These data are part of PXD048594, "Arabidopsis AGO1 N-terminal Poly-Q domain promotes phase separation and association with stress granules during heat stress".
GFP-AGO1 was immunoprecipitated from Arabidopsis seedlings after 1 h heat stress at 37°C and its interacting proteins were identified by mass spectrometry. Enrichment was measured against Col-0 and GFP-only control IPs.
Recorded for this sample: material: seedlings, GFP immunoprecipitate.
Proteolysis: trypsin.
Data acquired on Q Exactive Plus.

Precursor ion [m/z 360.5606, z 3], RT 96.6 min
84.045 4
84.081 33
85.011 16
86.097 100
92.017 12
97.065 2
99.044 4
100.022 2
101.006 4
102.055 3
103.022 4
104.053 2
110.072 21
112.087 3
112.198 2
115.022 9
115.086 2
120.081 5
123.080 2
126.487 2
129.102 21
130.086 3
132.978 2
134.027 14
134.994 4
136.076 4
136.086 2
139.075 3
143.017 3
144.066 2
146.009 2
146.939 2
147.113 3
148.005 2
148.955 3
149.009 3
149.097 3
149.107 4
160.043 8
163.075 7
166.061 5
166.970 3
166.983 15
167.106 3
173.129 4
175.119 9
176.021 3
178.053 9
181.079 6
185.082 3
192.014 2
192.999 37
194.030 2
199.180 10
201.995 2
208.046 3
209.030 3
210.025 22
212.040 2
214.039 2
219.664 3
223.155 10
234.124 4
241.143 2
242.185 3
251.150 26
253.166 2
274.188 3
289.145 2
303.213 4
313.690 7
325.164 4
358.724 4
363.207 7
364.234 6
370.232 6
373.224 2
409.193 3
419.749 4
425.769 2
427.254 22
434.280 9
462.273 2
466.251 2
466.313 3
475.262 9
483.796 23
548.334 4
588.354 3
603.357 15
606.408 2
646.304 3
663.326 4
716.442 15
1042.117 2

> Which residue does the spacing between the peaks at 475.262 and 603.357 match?
Observed 128.095, residue mass 128.095, matched to lysine (K).

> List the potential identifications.
ILHLKGDRK
Chance of being right: 99%

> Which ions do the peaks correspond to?
- immonium L/I, 86.10
- immonium K-NH3, 84.08
- y8^2, 483.80
- y7^2, 427.25
- y1-H2O, 129.10
- immonium H, 110.07
- y5, 603.36
- y6, 716.44
- a2, 199.18
- y4, 475.26
- b3, 364.23
- y2, 303.21
- y6^2, 358.72
- y1, 147.11
- immonium R-NH3, 112.09
- y1-NH3, 130.09